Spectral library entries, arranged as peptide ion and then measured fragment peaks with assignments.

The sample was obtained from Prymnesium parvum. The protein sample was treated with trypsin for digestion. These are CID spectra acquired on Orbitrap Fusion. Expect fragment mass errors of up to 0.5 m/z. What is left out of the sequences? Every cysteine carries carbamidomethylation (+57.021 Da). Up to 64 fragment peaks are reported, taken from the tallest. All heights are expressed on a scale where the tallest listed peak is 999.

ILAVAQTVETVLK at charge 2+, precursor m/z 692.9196
227.23	236	b2
298.14	175	b3
298.44	128	?
322.14	102	?
323.12	149	?
323.43	121	?
327.15	54	?
355.28	91	?
369.28	183	a4
370.17	69	?
374.13	53	?
397.26	215	b4
440.34	82	a5
440.80	68	?
460.02	54	?
460.36	163	y4
468.19	159	b5
540.55	55	?
552.20	65	?
571.31	90	?
573.43	52	?
578.18	113	?
579.49	99	?
579.86	89	y11++
589.23	156	y5
589.60	80	?
596.31	93	b6
611.41	371	?
612.35	56	?
613.27	65	?
621.14	74	?
636.31	55	y12++
644.07	56	?
659.46	71	?
660.34	56	?
662.88	63	?
666.32	62	?
667.51	52	?
669.40	53	a7
674.46	108	?
675.34	58	?
676.23	71	?
677.70	86	?
683.25	159	?
683.93	999	parent-H2O++
688.49	82	y6
731.38	51	?
740.26	73	?
773.43	338	?
774.47	54	?
789.31	240	y7
801.18	57	?
828.30	63	?
917.57	477	y8
925.49	169	b9
944.44	70	?
970.62	64	y9-H2O
988.51	702	y9
988.98	102	?
1087.82	212	y10
1140.04	56	?
1158.67	412	y11
1159.11	69	?
1238.19	60	?
Reliability: 0.99

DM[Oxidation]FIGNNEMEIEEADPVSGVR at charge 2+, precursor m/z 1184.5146
418.32	293	y4
474.32	218	?
521.23	608	?
528.31	317	?
610.30	319	?
614.33	883	y6
614.87	321	?
650.18	308	?
694.27	334	b6
694.80	215	?
707.33	300	?
731.23	353	?
780.31	249	a7
786.79	324	?
800.55	308	y8
845.46	246	?
852.00	233	?
880.33	221	?
899.67	288	?
900.76	230	?
915.52	232	?
936.91	217	?
944.86	218	?
955.13	736	?
1002.69	223	?
1004.31	219	?
1024.90	395	?
1032.06	232	?
1050.64	216	?
1055.80	460	?
1058.56	999	y10
1066.39	330	?
1068.61	278	b9
1092.38	556	?
1098.62	434	?
1115.02	230	?
1125.09	350	?
1134.64	221	?
1140.29	261	?
1143.58	299	?
1149.33	285	?
1150.61	545	?
1169.46	299	a10
1171.53	988	y11
1230.19	395	?
1294.46	276	?
1300.63	510	y12
1306.60	288	?
1310.65	463	b11
1378.56	347	?
1418.72	227	?
1433.00	222	?
1482.54	289	?
1515.92	316	?
1528.95	246	?
1530.11	674	?
1622.99	288	?
1641.02	284	?
1667.91	233	?
1754.59	475	b15
1755.01	231	?
1788.61	237	y16
1845.65	250	y17
1897.51	216	?
Reliability: 0.85
Next best: DMFIGNNEM[Oxidation]EIEEADPVSGVR - 0.15

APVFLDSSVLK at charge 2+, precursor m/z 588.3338
199.21	106	?
211.13	120	?
243.14	126	?
298.18	144	?
316.19	145	?
387.29	178	a4
392.90	104	?
402.33	178	?
427.22	110	?
445.22	581	?
446.12	124	?
453.31	129	?
470.74	391	?
471.26	272	?
491.97	115	?
500.35	411	?
516.46	289	?
517.29	294	?
528.35	138	b5
529.24	117	?
533.32	129	y5
544.20	146	?
545.42	137	?
552.86	552	y10++
565.63	125	?
569.16	136	?
569.80	193	?
570.41	364	?
571.26	235	?
572.26	123	?
573.55	192	?
576.22	298	?
578.02	132	?
578.79	582	?
579.28	694	parent-H2O++
579.68	156	?
582.13	135	?
605.28	155	?
606.33	170	?
613.29	159	?
642.35	121	?
648.22	220	?
648.55	108	?
651.24	103	?
658.27	110	?
676.23	115	?
712.44	183	b7-H2O
730.42	999	b7
731.51	503	b7 13C
760.70	124	?
761.44	255	y7
768.32	125	?
773.45	117	?
789.09	137	?
789.50	147	?
844.62	107	?
851.44	115	?
859.41	181	?
908.49	345	y8
908.84	188	?
940.50	117	?
948.51	112	?
964.65	173	?
1007.63	231	y9
Reliability: 0.99

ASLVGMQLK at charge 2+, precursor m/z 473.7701
147.14	20	y1
159.10	38	b2
183.20	32	?
185.19	110	?
187.17	18	?
197.16	102	?
211.19	35	?
213.20	198	?
215.09	40	?
225.15	19	?
242.83	25	?
243.19	738	y2-NH3
254.17	291	b3-H2O
260.21	39	y2
261.17	761	?
261.67	18	?
262.18	18	?
272.15	168	b3
296.18	25	?
342.21	518	?
343.26	214	?
353.22	26	b4-H2O
360.20	27	?
370.27	27	y3-H2O
371.22	450	b4
375.28	29	?
383.26	15	?
388.27	57	y3
394.74	233	y7++
400.31	20	?
416.67	39	?
417.29	16	?
427.25	36	?
428.27	72	b5
432.25	19	?
435.81	20	?
438.28	44	y8++
440.25	30	?
440.66	21	?
455.33	167	?
464.70	292	parent-H2O++
465.43	24	?
467.50	17	?
519.28	148	y4
539.76	29	?
559.33	32	?
575.90	26	?
576.35	999	y5
577.21	20	y5 13C
603.32	22	?
604.32	247	?
604.96	78	?
632.36	37	?
653.81	36	?
675.43	501	y6
687.24	21	?
731.48	84	?
732.51	32	?
734.40	34	?
735.47	88	?
736.43	25	?
788.52	150	y7
788.97	16	?
800.48	69	b8
Reliability: 0.99